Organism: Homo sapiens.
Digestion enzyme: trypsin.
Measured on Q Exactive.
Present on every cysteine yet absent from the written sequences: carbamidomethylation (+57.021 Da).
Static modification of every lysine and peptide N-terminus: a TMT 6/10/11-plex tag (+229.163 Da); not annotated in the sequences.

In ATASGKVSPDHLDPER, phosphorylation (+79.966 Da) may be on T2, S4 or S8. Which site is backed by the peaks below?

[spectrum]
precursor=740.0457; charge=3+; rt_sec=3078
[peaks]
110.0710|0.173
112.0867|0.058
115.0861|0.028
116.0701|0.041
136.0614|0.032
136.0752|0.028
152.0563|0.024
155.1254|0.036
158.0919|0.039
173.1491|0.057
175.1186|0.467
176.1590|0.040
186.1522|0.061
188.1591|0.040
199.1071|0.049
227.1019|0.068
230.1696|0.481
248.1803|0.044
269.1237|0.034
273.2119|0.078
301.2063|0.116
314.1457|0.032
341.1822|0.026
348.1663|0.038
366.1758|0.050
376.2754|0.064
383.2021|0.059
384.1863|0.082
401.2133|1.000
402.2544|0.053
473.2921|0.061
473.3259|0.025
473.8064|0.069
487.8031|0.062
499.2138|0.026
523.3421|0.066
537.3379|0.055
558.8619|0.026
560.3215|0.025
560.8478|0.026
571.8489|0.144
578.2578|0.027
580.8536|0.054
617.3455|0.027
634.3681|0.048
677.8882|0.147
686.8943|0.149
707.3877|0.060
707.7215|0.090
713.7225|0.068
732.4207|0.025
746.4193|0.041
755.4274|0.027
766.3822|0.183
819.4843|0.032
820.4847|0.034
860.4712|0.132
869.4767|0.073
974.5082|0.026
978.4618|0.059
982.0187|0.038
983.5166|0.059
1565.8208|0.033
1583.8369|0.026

Site: S8. Peptide: ATASGKVS[Phospho]PDHLDPER. The site that agrees with b6(2+) at 487.8031, b7(2+) at 537.3379 and b5 at 617.3455 is S8 and not S4. Supporting ion data: b3 at 473.2921, b6(2+) at 487.8031 and b7(2+) at 537.3379. Fit: S8, not T2.

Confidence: very high
Assignments:
110.0710  immonium H
112.0867  immonium R-NH3
158.0919  y1-NH3
175.1186  y1
199.1071  int(PE-CO)
227.1019  int(PE)
230.1696  whole tag
273.2119  a1
301.2063  b1
366.1758  int(DHL)
383.2021  y3-H2O
384.1863  y3-NH3
401.2133  y3
402.2544  b2
473.2921  b3
487.8031  b6(2+)
499.2138  y4-NH3
537.3379  b7(2+)
560.3215  b4
571.8489  b8-H3PO4(2+)
578.2578  int(PDHLD)
617.3455  b5
677.8882  b10-H3PO4(2+)
707.3877  p-H3PO4(3+)
707.7215  p-H3PO4(3+) M+1
746.4193  b11-H3PO4(2+)
766.3822  y6
860.4712  b13-H3PO4(2+)
978.4618  y8